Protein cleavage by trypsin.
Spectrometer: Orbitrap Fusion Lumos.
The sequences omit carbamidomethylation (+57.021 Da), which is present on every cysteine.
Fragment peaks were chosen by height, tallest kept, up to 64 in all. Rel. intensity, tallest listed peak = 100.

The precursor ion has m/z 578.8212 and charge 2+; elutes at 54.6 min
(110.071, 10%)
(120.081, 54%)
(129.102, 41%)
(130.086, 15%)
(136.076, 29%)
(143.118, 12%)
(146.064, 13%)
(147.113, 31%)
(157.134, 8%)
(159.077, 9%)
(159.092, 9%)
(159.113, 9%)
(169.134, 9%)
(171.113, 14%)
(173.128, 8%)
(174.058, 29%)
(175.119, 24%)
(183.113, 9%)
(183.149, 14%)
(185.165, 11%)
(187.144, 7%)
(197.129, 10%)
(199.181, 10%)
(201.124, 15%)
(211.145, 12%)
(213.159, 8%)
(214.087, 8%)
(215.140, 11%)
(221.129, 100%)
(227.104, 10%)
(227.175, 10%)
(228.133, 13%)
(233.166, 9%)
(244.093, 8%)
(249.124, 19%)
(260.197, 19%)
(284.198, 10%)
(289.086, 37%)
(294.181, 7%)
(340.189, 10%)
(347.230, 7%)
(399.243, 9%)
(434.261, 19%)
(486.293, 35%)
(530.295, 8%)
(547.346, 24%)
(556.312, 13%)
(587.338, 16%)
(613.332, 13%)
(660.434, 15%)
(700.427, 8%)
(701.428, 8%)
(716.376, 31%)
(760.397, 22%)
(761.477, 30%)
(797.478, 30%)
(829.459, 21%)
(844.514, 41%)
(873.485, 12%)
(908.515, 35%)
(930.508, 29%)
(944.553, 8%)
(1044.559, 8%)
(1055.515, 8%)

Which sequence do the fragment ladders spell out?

Converting the precursor at m/z 578.8212 (2+) to neutral mass gives 1155.628 Da.

For the y series, read from the C-terminus and start from water plus a proton (19.018):
y1 147.113: +128.095 = K
y2 260.197: +113.084 = L/I
y3 347.230: +87.033 = S
y4 434.261: +87.031 = S
y5 547.346: +113.085 = L/I
y6 660.434: +113.088 = L/I
y7 761.477: +101.043 = T
y8 908.515: +147.038 = M(+15.99)
The whole peptide (MH+) lies 248.12 above the last y ion, matching a gap consistent with F + T

The steps fix [248.12 Da]M(ox)TLLSSLK, where a mass stands for residues that they leave open. L stands for leucine or isoleucine, which have the same mass.

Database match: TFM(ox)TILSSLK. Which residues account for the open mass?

248.12 Da is TF, whose residues add up to 248.116.
Calculated mass 1155.621 Da; observed 1155.628 Da.

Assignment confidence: secure
Ion assignments:
120.08 → immonium F
129.10 → y1-H2O
130.09 → y1-NH3
147.11 → y1
221.13 → a2
249.12 → b2
260.20 → y2
347.23 → y3
434.26 → y4
547.35 → y5
660.43 → y6
761.48 → y7
844.51 → y8-CH4SO
908.52 → y8